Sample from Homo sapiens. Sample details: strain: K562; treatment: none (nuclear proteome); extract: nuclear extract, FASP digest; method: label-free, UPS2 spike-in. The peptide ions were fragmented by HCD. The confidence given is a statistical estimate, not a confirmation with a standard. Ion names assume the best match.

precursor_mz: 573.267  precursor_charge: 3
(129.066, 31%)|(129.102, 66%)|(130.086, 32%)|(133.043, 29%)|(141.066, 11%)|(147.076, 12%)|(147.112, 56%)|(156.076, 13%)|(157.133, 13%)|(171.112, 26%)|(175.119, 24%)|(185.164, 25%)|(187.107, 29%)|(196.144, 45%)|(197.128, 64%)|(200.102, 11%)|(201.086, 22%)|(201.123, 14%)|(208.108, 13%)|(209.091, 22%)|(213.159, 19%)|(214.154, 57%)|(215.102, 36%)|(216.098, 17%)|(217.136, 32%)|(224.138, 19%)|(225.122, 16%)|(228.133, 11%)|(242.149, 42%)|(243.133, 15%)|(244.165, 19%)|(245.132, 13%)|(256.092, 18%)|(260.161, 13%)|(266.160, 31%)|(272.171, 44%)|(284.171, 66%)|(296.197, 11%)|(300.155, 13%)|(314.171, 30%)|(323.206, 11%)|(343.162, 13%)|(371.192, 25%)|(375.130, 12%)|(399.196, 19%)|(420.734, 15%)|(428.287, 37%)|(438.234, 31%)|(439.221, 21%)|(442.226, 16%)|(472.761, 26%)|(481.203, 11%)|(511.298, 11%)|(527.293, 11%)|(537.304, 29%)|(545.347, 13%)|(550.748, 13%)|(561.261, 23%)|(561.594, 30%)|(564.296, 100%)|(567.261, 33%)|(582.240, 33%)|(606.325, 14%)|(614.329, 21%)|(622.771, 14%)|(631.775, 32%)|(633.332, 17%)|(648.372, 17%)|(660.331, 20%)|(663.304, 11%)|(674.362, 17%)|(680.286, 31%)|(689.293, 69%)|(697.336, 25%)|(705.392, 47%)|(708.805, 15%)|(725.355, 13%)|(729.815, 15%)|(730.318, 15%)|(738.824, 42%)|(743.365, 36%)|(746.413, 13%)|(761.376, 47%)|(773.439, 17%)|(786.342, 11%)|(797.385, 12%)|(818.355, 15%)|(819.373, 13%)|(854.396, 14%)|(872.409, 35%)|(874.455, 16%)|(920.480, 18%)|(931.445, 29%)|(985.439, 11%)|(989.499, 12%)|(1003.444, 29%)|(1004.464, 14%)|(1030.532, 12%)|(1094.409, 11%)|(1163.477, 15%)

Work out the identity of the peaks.
y1 147.112; y2 284.171; y3 399.196; y3++ 200.102; y4 527.293; y6 743.365; y7 872.409; y8 1003.444; y9 1163.477; y9++ 582.240; y10++ 631.775; y11++ 689.293; y12++ 738.824; b2 242.149; b13++ 786.342; y1-H2O 129.102; y1-NH3 130.086; y2-H2O 266.160; y6-H2O 725.355; y7-H2O 854.396; y8-H2O 985.439; y10-H2O++ 622.771; y11-H2O++ 680.286; y12-H2O++ 729.815; y12-NH3++ 730.318; b2-H2O 224.138; b2-NH3 225.122; b3-H2O 323.206; b4-H2O 438.234; b4-NH3 439.221; b5-H2O 537.304; b6-H2O 697.336; b12-H2O++ 708.805; a2 214.154; p-H2O+++ 567.261; internal VDV 314.171; internal DVC[Carbamidomethyl] 375.130; imm. C(cam) 133.043

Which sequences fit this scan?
{"QIVDVC[Carbamidomethyl]MESEKDHK": 0.99}

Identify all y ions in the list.
y1, y2, y3, y4, y6, y7, y8, y9, y10, y11 and y12.